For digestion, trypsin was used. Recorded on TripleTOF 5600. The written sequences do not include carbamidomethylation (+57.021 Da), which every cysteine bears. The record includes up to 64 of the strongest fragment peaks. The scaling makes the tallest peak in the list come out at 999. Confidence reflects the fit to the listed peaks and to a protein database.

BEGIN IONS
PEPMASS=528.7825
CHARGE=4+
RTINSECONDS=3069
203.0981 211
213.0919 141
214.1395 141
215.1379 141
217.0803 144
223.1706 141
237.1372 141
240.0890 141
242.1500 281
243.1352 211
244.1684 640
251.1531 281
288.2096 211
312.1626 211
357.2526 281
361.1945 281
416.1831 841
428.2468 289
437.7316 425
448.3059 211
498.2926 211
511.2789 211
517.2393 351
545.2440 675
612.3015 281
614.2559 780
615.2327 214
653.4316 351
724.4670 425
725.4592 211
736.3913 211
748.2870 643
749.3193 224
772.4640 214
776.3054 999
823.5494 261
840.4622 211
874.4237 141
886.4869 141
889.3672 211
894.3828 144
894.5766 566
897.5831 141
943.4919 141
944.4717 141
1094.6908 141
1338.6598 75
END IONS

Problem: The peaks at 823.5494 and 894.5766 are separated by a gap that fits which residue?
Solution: Observed 71.0272, residue mass 71.0371, matched to alanine (A).

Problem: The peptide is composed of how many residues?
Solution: The peptide has 20 residues.

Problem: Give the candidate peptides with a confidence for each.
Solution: RGSDECAIESIAVAAKPIPK
Match confidence: firm, 99%

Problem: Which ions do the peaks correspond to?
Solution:
int(AVA)	242.1500
y2	244.1684
y3	357.2526
b4	416.1831
y6	653.4316
y7	724.4670
b7	776.3054
y8	823.5494
y16-NH3^2+	840.4622
b8	889.3672
y9	894.5766
y11	1094.6908

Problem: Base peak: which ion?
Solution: m/z 776.3054 is labelled b7, which refers to the first 7 residues (RGSDECA), charge 1+.